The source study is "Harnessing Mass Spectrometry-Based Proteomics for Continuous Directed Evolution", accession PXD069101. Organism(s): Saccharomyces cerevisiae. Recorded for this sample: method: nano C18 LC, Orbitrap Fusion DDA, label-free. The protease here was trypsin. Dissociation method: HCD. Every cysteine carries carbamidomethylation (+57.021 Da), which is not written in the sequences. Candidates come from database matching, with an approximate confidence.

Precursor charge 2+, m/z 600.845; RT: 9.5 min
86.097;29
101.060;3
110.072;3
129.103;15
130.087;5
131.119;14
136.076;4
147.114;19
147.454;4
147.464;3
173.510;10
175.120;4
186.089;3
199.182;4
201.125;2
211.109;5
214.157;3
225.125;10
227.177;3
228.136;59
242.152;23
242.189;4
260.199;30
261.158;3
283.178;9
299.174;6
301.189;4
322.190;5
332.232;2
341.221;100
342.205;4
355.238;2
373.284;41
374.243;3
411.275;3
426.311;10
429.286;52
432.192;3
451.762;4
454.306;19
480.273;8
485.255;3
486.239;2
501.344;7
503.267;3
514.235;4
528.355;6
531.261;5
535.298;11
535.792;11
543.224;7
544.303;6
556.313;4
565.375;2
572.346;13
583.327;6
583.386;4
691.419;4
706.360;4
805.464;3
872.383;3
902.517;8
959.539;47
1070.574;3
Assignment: IQGPNYVPGKK
Match confidence: 99%
Monoisotopic mass: 1199.6663 Da
Matched intensity: 40%
Cleavages seen: 9 of 10
From protein: Elongation factor 2 (EFT1, P32324)
Protein's organism: Saccharomyces cerevisiae
Precursor neutral mass: 1199.675 Da
Peak annotations: Imm-L/I = 86.097, y1-18 = 129.103, y1-17 = 130.087, Imm-Y = 136.076, y1 = 147.114, a2 = 214.157, b2-17 = 225.125, b2 = 242.152, internal PGK = 283.178, b3 = 299.174, y3 = 332.232, y4-18 = 411.275, y4 = 429.286, internal GPNY = 432.192, y8^2 = 451.762, y9^2 = 480.273, y5 = 528.355, y10-17^2 = 535.792, y10^2 = 544.303, y6 = 691.419, y7 = 805.464, y8 = 902.517, y9 = 959.539, y10-17 = 1070.574